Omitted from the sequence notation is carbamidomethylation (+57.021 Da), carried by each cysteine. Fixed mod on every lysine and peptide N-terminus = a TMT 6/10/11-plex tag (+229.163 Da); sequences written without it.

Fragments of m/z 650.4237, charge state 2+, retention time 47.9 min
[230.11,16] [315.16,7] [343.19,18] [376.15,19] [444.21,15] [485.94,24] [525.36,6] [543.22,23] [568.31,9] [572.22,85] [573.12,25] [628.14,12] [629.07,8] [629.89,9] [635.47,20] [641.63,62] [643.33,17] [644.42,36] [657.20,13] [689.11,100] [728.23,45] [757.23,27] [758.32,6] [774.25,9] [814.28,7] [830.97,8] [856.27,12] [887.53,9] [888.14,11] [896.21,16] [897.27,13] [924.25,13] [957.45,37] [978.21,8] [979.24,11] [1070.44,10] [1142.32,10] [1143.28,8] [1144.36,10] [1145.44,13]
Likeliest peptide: LTVNAPVK
Conf.: 99%
Other candidates: none found
Bonds covered: 6 of 7
Precursor neutral mass: 1298.833 Da
Residues whose order the peaks leave open: P6-V7
Annotation: 315.16 a1+; 343.19 b1+; 376.15 y1+; 444.21 b2+; 525.36 b3-H2O+; 543.22 b3+; 572.22 y3+; 573.12 y3+ 13C; 641.63 p-H2O++; 643.33 y4+; 657.20 b4+; 728.23 b5+; 757.23 y5+; 758.32 y5+ 13C; 856.27 y6+; 924.25 b7+; 957.45 y7+

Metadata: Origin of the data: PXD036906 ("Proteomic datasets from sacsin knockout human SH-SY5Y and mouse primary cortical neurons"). Source species: Mus musculus. Digestion was done with trypsin. Fragmentation | CID. Fragments were measured at unit resolution, so match them within 0.5 m/z.